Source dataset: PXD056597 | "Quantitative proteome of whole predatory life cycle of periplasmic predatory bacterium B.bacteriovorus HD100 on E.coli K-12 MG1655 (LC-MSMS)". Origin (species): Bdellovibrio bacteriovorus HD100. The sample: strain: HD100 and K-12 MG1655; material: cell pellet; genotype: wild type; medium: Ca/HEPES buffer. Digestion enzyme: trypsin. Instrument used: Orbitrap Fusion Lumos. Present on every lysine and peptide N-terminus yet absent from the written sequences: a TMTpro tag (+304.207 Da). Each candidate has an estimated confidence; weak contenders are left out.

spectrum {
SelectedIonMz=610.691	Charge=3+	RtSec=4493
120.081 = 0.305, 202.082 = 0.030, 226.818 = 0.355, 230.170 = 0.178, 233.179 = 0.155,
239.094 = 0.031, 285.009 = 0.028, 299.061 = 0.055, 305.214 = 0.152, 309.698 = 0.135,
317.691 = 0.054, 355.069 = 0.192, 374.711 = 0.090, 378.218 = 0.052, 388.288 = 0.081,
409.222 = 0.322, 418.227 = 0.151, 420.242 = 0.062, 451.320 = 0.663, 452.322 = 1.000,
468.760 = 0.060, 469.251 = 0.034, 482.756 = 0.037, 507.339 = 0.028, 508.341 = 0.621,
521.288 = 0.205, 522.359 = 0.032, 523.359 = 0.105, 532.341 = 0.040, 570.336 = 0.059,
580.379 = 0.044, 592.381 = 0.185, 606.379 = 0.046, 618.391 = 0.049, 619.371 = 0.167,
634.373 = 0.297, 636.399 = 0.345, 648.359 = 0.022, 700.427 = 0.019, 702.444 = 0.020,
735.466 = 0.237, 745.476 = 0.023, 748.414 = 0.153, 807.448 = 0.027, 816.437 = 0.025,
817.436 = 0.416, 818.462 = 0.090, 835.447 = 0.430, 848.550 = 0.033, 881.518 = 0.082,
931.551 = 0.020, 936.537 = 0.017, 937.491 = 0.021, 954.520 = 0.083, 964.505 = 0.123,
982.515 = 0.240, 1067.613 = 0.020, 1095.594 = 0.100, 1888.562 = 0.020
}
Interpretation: DTINSFLVQGK - 99%
Mods: only the fixed ones
Calculated mass: 1829.0544 Da
Matched intensity: 55%
Bonds covered: 10 of 10
Residues the ladder does not order: none
Fragment assignments:
* 451.32 = y1
* 508.34 = y2
* 835.45 = b5
* 817.44 = b5-18
* 636.40 = y3
* 120.08 = imm(F)
* 634.37 = b3
* 982.52 = b6
* 735.47 = y4
* 521.29 = b2
* 619.37 = y3-17
* 748.41 = b4
* 305.21 = whole tag
* 964.51 = b6-18
* 1095.59 = b7
* 954.52 = a6
* 420.24 = b1
* 618.39 = y3-18
* 606.38 = a3
* 848.55 = y5
* 202.08 = internal NS
* 807.45 = a5